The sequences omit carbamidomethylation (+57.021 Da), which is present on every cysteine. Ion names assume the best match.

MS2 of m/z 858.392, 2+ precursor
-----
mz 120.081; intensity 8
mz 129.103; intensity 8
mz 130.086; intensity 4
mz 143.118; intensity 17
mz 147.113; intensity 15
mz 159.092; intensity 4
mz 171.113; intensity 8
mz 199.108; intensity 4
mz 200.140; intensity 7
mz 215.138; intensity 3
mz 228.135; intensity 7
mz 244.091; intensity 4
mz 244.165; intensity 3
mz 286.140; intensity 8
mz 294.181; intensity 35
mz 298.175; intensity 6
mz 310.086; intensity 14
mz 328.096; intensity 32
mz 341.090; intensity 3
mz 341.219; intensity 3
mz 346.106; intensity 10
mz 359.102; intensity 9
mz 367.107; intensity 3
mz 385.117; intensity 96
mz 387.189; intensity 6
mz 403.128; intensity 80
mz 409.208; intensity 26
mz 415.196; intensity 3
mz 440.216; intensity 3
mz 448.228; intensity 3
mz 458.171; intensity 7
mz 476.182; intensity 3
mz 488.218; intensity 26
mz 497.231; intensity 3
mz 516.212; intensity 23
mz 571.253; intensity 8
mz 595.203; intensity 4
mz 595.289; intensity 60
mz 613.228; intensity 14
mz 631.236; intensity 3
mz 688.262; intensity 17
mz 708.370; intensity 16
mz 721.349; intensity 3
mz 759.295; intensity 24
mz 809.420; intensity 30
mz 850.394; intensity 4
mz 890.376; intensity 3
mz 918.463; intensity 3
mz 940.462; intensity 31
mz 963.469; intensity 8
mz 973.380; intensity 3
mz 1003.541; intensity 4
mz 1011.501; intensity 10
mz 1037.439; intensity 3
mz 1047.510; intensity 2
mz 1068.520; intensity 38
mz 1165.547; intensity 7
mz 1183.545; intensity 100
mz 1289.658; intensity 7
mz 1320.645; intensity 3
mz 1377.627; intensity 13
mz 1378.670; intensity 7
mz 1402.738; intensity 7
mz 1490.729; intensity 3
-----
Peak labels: 147.113: y1 +K, 294.181: y2 +F, 409.208: y3 +D, 595.289: y4 +W, 708.370: y5 +I, 809.420: y6 +T, 940.462: y7 +M, 1011.501: y8 +A, 1068.520: y9 +G, 1183.545: y10 +D, 129.103: y1-H2O, 130.086: y1-NH3, 143.118: internal-GI-CO, 171.113: internal-GI, 215.138: internal-TI, 244.091: internal-DGA, 286.140: internal-GID, 387.189: internal-TGID, 415.196: internal-IWD, 120.081: immonium F, 159.092: immonium W
Possible identities:
1. CTTGIDGAMTIWDFK: 99%
Mods: only the fixed ones
Theoretical neutral mass: 1714.7695 Da
Bond coverage: 10 of 14
From protein: Actin-related protein 2/3 complex subunit 1A (ARPC1A, Q92747)
Organism: Homo sapiens
Residues the ladder does not order: C1-I5

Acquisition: Source organism: Homo sapiens. Experimental condition: run type: fraction series; strain: Hep3B; material: cells; health: hepatocellular carcinoma; method: Q Exactive, data-dependent LC-MS/MS; fraction: fraction 12. Which fragmentation method? HCD.